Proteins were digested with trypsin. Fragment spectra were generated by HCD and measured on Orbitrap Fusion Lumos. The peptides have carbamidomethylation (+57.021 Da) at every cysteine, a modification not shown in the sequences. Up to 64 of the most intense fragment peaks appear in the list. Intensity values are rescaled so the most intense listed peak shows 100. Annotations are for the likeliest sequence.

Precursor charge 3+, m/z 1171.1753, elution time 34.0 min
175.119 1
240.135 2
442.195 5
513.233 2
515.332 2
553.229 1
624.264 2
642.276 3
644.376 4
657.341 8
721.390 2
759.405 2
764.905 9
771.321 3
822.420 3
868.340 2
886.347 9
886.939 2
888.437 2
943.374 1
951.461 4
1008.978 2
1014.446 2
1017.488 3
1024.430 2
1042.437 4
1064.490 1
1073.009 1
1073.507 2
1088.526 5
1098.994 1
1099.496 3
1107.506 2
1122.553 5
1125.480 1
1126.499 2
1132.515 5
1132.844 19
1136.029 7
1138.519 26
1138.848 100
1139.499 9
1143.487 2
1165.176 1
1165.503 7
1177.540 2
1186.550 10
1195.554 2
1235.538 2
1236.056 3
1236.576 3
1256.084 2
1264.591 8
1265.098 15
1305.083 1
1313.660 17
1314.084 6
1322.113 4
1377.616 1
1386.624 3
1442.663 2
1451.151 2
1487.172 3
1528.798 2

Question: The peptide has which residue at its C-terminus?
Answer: R, that is, arginine.

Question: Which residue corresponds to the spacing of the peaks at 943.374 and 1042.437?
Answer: That is a gap of 99.063, so it matches valine (V) (residue mass 99.068).

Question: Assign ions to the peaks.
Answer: 175.119 is y1+ +R | 515.332 is y4+ +ILN | 644.376 is y5+ +E | 759.405 is y6+ +D | 888.437 is y7+ +E | 1017.488 is y8+ +E | 1088.526 is y9+ +A | 657.341 is y11++ +PK | 721.390 is y12++ +K | 1528.798 is y13+ +S | 764.905 is y13++ | 822.420 is y14++ +D | 886.939 is y15++ +E | 951.461 is y16++ +E | 1008.978 is y17++ +D | 1073.009 is y18++ +Q | 1235.538 is y21++ +TGS[+79.9663] | 240.135 is b2+ +[-17.0265]-QK | 442.195 is b4+ +SD | 513.233 is b5+ +A | 642.276 is b6+ +E | 771.321 is b7+ +E | 886.347 is b8+ +D | 943.374 is b9+ +G | 1042.437 is b10+ +V | 1143.487 is b11+ +T | 1064.490 is y18-NH3++ | 1107.506 is y19-H3PO4++ | 1136.029 is y20-H3PO4++ | 1186.550 is y21-H3PO4++ | 1264.591 is y23-H3PO4++ | 1305.083 is y23-NH3++ | 1322.113 is y24-H3PO4++ | 1386.624 is y25-H3PO4++ | 1451.151 is y26-H3PO4++ | 624.264 is b6-H2O+ | 868.340 is b8-H2O+ | 1024.430 is b10-H2O+ | 1125.480 is b11-H2O+ | 1014.446 is a10+ | 1138.519 is prec-H3PO4+++ | 1165.176 is prec-H2O+++ | 1165.503 is prec-NH3+++ | 1073.507 is y18++ isotope | 1138.848 is prec-H3PO4+++ isotope | 1265.098 is y23-H3PO4++ isotope

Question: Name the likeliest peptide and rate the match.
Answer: [-17.0265]-QKSDAEEDGVTGS[+79.9663]QDEEDSKPKAEEDEILNR - 0.99

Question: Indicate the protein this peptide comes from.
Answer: Calnexin (Canx, P35564), residues 551 to 581.

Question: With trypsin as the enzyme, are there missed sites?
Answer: 2 found, after K2 and K22.